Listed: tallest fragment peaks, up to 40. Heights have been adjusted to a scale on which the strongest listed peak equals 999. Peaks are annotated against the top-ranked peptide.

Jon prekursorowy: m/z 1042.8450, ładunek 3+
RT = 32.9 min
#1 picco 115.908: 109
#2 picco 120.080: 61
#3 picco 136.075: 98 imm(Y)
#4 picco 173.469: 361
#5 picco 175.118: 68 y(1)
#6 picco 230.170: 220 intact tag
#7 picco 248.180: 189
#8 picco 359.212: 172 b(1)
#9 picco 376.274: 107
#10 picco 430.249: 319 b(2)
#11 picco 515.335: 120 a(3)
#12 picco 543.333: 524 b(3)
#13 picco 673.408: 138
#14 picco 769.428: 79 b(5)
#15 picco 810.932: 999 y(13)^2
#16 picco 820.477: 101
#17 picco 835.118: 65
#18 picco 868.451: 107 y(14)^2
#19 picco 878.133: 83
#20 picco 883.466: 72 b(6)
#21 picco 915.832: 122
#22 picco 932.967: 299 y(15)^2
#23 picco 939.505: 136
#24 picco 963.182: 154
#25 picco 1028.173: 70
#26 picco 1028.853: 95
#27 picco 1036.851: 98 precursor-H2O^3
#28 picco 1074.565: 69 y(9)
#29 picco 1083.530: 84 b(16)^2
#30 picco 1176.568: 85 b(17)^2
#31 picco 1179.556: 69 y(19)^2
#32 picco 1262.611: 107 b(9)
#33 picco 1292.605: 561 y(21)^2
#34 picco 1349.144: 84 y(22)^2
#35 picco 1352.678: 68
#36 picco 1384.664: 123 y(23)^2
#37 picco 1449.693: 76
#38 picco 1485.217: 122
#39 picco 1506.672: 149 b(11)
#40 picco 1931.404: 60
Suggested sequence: (tmt)-EAIPENYTDEDIRNYLWQTLNSGR
Confidence: very strong, 99%
Modified residues: a TMT 6/10/11-plex tag on the N-terminus | Formula: C134[13C]4H209N36[15N]O46 | Error: -4.0 ppm | Share of listed intensity explained: 68% | Cleavages seen: 12 of 23 | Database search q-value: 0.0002 | Protein's organism: Chaetomium thermophilum | Residues the ladder does not order: P4-E5, Y7-D9, I12-Y15, Q18-G23

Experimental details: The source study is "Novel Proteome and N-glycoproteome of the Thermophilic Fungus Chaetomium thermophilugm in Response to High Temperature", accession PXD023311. The sample material stems from Thermochaetoides thermophila. Sample conditions: strain: CGMCC 3.17990; material: mycelium; medium: CCM medium; time: 3 days growth; temperature: 30, 50 and 55 °C mixed in one TMT set; fraction: 9. The protease used was trypsin. Fragmentation by HCD; spectra measured on Q Exactive Plus.